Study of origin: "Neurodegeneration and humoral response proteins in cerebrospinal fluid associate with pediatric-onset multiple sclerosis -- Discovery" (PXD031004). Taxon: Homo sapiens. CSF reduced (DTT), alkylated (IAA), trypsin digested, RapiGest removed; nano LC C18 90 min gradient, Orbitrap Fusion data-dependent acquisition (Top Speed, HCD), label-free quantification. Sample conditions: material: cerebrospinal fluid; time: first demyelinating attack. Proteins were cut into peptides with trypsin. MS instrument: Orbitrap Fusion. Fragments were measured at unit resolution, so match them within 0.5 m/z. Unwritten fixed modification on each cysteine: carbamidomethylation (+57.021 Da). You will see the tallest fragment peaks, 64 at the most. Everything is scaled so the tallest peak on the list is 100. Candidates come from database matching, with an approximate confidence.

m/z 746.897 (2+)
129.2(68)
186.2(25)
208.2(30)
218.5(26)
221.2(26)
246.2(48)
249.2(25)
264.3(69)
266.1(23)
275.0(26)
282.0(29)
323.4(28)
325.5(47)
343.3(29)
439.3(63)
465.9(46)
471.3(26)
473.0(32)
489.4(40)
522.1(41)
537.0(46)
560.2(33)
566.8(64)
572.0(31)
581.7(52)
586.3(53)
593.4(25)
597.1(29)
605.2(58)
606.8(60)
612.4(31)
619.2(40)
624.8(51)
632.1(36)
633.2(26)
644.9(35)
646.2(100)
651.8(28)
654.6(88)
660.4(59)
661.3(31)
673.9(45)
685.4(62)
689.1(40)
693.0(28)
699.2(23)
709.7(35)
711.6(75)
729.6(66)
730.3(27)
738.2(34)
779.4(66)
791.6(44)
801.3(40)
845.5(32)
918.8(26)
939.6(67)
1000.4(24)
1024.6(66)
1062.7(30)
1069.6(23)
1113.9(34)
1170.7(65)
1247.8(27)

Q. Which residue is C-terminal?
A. It is lysine (K).

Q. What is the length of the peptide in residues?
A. The peptide is 14 residues long.

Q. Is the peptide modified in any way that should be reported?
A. No, none.

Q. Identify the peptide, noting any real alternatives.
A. {"GQHGSSSLHIKDVK": 0.99}

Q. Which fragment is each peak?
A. 129.2 y1-18, 186.2 b2, 246.2 y2, 323.4 b3, 343.3 y3-18, 471.3 y4-18, 489.4 y4, 654.6 y12^2, 738.2 p-18^2, 939.6 y8, 1113.9 y10, 1170.7 y11, 1247.8 b12

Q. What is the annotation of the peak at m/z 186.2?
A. m/z 186.2 is assigned as b2, that is, the first 2 residues (GQ), charge 1+.

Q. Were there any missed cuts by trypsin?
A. 1: after K11.

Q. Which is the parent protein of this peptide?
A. Neural cell adhesion molecule 2 (NCAM2, O15394), residues 358 to 371.

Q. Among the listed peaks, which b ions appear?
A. b2, b3 and b12.